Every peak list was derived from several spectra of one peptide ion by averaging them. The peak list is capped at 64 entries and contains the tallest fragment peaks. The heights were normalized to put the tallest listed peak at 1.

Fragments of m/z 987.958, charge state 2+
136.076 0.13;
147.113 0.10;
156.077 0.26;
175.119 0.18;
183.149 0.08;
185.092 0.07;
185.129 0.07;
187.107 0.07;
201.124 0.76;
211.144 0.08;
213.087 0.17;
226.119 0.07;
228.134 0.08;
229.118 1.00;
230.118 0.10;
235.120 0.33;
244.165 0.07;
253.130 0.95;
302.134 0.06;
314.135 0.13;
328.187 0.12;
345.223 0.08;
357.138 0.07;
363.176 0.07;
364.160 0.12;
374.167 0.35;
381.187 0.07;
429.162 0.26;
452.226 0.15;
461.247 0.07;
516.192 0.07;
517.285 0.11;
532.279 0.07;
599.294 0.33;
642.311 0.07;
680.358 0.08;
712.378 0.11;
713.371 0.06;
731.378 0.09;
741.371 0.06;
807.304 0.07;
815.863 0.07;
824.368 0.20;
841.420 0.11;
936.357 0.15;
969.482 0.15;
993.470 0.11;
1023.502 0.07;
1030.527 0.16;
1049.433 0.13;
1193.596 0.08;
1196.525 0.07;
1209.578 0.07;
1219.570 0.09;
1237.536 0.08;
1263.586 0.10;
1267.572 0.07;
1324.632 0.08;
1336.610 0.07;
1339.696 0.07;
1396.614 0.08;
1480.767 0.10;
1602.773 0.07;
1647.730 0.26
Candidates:
1. DLVPDTDSYQEIFAQPH, probability 99%
Modified residues: none | Chemical formula: C88H127N21O31 | Bonds covered: 11 of 16 | Organism: Escherichia coli
Marked peaks: 136.08 imm. Y, 156.08 y1, 185.09 int PD-CO, 201.12 a2, 213.09 int PD, 226.12 int QP, 229.12 b2, 230.12 b2 13C, 235.12 y2-H2O, 253.13 y2, 314.14 int PDT, 328.19 b3, 363.18 y3-H2O, 364.16 y3-NH3, 381.19 y3, 429.16 int PDTD, 452.23 y4, 461.25 int EIFA, 516.19 int PDTDS, 599.29 y5, 712.38 y6, 713.37 y6 13C, 815.86 y14-NH3 2+, 824.37 y14 2+, 841.42 y7, 969.48 y8, 1219.57 y10, 1647.73 y14

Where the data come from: The analysed material came from Escherichia coli. Dissociation method: HCD.